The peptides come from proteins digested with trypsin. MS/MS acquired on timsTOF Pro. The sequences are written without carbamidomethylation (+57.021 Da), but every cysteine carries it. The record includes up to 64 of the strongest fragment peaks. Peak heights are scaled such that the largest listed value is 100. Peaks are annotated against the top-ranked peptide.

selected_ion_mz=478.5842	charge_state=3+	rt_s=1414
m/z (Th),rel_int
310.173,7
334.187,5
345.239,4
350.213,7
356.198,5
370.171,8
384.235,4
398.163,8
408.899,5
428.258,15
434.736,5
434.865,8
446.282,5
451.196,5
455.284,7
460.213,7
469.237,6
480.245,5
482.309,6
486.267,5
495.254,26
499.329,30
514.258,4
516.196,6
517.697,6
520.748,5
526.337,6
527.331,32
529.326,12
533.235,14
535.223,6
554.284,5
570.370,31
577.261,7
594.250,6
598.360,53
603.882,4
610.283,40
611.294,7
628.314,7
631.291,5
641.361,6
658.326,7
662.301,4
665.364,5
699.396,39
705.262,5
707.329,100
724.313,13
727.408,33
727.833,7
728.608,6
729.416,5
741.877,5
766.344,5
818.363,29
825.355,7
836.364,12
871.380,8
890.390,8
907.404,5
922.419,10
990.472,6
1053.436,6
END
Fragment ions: y(2) +YK at 310.17 | y(4) +GQ at 495.25 | y(5) +D at 610.28 | y(6) +P at 707.33 | y(7) +E at 836.36 | y(8) +A at 907.40 | b(4) at 428.26 | b(5) +V at 527.33 | b(6) +A at 598.36 | b(7) +E at 727.41 | y(7)-H2O at 818.36 | y(8)-NH3 at 890.39 | y(12)-NH3^2+ at 658.33 | b(11)-NH3^2+ at 554.28 | a(5) at 499.33 | a(6) at 570.37 | int. PDGQ at 398.16
Best match: TRIGVAEPDGQYK
Probability correct: 0.99
PTMs: none | Formula: C62H100N18O21 | Precursor mass error: -0.2 ppm | Share of listed intensity explained: 57% | Backbone bonds with an ion: 7 of 12 | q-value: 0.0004 | Neutral mass: 1432.731 Da | Residues whose order the peaks leave open: T1-G4, G10-Q11, Y12-K13